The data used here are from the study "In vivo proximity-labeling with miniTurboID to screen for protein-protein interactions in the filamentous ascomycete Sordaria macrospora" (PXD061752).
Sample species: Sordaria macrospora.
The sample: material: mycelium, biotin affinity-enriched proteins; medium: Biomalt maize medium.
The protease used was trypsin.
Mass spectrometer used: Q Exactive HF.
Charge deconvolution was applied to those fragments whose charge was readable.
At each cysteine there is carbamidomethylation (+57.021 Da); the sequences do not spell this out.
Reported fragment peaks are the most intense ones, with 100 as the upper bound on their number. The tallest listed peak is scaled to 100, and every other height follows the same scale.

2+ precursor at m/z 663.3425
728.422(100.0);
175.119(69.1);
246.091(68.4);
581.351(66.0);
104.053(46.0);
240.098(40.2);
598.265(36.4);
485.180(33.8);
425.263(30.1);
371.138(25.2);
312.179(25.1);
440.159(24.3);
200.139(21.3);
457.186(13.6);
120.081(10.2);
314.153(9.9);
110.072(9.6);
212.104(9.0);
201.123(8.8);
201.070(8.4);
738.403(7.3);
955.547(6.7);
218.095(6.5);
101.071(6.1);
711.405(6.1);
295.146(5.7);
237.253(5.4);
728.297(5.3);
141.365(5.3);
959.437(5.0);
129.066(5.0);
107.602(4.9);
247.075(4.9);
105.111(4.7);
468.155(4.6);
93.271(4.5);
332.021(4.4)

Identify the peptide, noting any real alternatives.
{"(-17.03)-QQMNIFGVIHR": 0.99}

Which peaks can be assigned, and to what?
101.071 (Q immonium) | 104.053 (M immonium) | 110.072 (H immonium) | 120.081 (F immonium) | 175.119 (y1) | 212.104 (a2) | 218.095 (int MN-CO) | 240.098 (b2) | 246.091 (int MN) | 312.179 (y2) | 371.138 (b3) | 425.263 (y3) | 457.186 (a4) | 468.155 (b4-NH3) | 485.180 (b4) | 581.351 (y5) | 598.265 (b5) | 728.422 (y6) | 955.547 (y8)